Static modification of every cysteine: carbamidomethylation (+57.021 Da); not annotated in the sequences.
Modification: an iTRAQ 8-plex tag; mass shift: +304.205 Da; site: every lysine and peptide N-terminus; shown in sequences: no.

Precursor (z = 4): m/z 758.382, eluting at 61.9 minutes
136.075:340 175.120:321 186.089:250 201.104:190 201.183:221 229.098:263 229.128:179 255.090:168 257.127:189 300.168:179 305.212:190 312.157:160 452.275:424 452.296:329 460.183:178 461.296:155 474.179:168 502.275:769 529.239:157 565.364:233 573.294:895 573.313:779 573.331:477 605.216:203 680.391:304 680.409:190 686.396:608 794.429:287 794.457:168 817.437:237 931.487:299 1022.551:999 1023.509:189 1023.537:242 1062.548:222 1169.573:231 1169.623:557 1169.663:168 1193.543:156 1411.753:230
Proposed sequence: FLDNLDFLEVETPMMNMIAGGAAAR (prob. 99%)
Formula: C126[13C]7H212N33[15N]O40S3 | Calculated mass: 3029.4967 Da | Explained intensity: 57% | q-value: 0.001 | Order not shown by the fragments: L5-D6, L8-E9, V10-P13, G20-A24
Peak annotations: [(175.120, "y1"), (186.089, "internal AGG"), (229.128, "y2-NH3"), (257.127, "internal AGGA"), (300.168, "y3-NH3"), (305.212, "cleaved tag"), (452.275, "b1"), (502.275, "y6"), (565.364, "b2"), (573.313, "y7"), (680.391, "b3"), (686.396, "y8"), (794.429, "b4"), (817.437, "y9"), (931.487, "y10"), (1022.551, "b6"), (1169.623, "b7"), (1193.543, "y12"), (1411.753, "b9")]

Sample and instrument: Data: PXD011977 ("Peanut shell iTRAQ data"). Sample species: Arachis hypogaea. Sample details: run type: fraction series; material: shell; extract: high-pH reversed-phase peptide fraction; itraq channels: mixed treatment conditions. Digest: trypsin. Data acquired on TripleTOF 5600.